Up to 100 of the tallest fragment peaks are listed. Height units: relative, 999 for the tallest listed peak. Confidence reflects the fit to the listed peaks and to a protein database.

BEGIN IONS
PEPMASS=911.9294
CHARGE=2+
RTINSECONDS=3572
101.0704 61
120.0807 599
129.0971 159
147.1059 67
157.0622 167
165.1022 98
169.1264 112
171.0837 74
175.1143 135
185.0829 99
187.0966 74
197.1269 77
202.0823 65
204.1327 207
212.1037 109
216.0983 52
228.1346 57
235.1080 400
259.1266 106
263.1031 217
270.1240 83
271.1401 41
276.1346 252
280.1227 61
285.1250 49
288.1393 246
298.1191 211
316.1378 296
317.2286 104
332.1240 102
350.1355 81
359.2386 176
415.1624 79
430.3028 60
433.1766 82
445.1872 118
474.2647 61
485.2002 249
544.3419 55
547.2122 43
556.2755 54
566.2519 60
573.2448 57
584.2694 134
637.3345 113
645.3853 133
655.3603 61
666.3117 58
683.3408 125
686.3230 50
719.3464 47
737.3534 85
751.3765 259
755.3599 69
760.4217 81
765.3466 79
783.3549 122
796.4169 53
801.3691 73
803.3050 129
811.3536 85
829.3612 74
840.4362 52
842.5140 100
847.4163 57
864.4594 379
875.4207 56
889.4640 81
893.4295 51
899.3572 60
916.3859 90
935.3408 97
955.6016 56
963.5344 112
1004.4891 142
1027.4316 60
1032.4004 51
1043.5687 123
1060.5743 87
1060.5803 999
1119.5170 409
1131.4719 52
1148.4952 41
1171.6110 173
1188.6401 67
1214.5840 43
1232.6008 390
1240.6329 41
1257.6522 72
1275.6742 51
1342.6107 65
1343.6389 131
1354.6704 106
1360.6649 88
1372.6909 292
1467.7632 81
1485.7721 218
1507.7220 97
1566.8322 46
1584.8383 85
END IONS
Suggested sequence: EWFQLDDEDTNLLGK
Confidence: 99%
Formula: C81H119N19O29
Theoretical neutral mass: 1821.8421 Da
Mass error: +1.2 ppm
Share of listed intensity explained: 28%
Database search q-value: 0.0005
Measured neutral mass: 1821.844 Da
Stretches of unproven order: G14-K15
Interpreted peaks: 120.0807 = immonium F, 1119.5170 = y10+, 1232.6008 = y11+, 288.1393 = a2+, 298.1191 = b2-H2O+, 204.1327 = y2+, 1004.4891 = y9+, 645.3853 = y6+, 1343.6389 = y12-NH3+, 445.1872 = b3-H2O+, 1507.7220 = y13+, 916.3859 = b7-H2O+, 1360.6649 = y12+, 760.4217 = y7+, 889.4640 = y8+, 801.3691 = b6-H2O+, 101.0704 = immonium Q, 430.3028 = y4+, 847.4163 = y14++, 573.2448 = b4-H2O+, 544.3419 = y5+, 686.3230 = b5-H2O+, 1214.5840 = y11-H2O+

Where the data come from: Cleaved with trypsin.